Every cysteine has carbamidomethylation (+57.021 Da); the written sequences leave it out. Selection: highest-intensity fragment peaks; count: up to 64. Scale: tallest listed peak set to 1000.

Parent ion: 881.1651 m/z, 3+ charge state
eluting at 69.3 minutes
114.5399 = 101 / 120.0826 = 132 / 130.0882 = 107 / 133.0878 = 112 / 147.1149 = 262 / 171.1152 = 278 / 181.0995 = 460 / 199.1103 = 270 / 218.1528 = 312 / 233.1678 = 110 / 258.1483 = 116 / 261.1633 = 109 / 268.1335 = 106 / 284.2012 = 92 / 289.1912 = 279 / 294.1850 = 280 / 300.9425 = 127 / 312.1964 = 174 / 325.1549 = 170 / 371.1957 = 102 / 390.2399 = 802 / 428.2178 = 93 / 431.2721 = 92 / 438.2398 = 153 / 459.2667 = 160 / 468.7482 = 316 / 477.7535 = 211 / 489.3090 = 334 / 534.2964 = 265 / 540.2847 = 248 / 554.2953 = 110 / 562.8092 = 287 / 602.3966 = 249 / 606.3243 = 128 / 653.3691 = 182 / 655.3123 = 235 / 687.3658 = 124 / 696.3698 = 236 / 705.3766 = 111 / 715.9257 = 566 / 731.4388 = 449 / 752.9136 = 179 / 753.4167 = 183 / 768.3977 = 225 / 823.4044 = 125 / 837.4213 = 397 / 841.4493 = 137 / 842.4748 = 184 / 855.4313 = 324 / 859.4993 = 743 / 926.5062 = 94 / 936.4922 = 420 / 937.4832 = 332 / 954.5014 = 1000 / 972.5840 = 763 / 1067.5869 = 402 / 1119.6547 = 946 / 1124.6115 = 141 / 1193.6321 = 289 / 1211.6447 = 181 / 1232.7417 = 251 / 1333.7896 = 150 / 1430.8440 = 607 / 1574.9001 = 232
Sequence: IPANSAVDSVIGSPTLFLQELVTAAK, probability 75%; or PIANSAVDSVIGSPTLFLQELVTAAK, probability 25%
Ion assignments (top candidate):
114.5399 = 101 unassigned / 120.0826 = 132 imm. F / 130.0882 = 107 y1-17 / 133.0878 = 112 unassigned / 147.1149 = 262 y1 / 171.1152 = 278 internal AV / 181.0995 = 460 internal PT-18 / 199.1103 = 270 internal PT / 218.1528 = 312 y2 / 233.1678 = 110 internal LF-28 / 258.1483 = 116 internal SAV / 261.1633 = 109 internal LF / 268.1335 = 106 unassigned / 284.2012 = 92 unassigned / 289.1912 = 279 y3 / 294.1850 = 280 internal PTL-18 / 300.9425 = 127 unassigned / 312.1964 = 174 internal PTL / 325.1549 = 170 unassigned / 371.1957 = 102 internal LQE / 390.2399 = 802 y4 / 428.2178 = 93 unassigned / 431.2721 = 92 unassigned / 438.2398 = 153 unassigned / 459.2667 = 160 internal PTLF / 468.7482 = 316 unassigned / 477.7535 = 211 unassigned / 489.3090 = 334 y5 / 534.2964 = 265 unassigned / 540.2847 = 248 internal PANSAV / 554.2953 = 110 b6 / 562.8092 = 287 unassigned / 602.3966 = 249 y6 / 606.3243 = 128 unassigned / 653.3691 = 182 b7 / 655.3123 = 235 unassigned / 687.3658 = 124 unassigned / 696.3698 = 236 unassigned / 705.3766 = 111 unassigned / 715.9257 = 566 y13^2 / 731.4388 = 449 y7 / 752.9136 = 179 unassigned / 753.4167 = 183 unassigned / 768.3977 = 225 b8 / 823.4044 = 125 unassigned / 837.4213 = 397 b9-18 / 841.4493 = 137 unassigned / 842.4748 = 184 y8-17 / 855.4313 = 324 b9 / 859.4993 = 743 y8 / 926.5062 = 94 a10 / 936.4922 = 420 b10-18 / 937.4832 = 332 b10-17 / 954.5014 = 1000 b10 / 972.5840 = 763 y9 / 1067.5869 = 402 b11 / 1119.6547 = 946 y10 / 1124.6115 = 141 b12 / 1193.6321 = 289 b13-18 / 1211.6447 = 181 b13 / 1232.7417 = 251 y11 / 1333.7896 = 150 y12 / 1430.8440 = 607 y13 / 1574.9001 = 232 y15

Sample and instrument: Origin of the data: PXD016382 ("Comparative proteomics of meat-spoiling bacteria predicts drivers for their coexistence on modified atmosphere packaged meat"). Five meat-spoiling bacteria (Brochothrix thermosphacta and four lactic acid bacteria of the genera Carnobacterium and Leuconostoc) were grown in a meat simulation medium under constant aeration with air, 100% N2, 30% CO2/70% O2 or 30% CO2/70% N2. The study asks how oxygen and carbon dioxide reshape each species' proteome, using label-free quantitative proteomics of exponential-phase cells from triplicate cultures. Conditions of this sample: material: bacterial cells; medium: meat simulation medium; time: exponential growth phase. The peptides result from digestion with trypsin. The peptide ions were fragmented by HCD; the mass spectrometer was Q Exactive HF-X.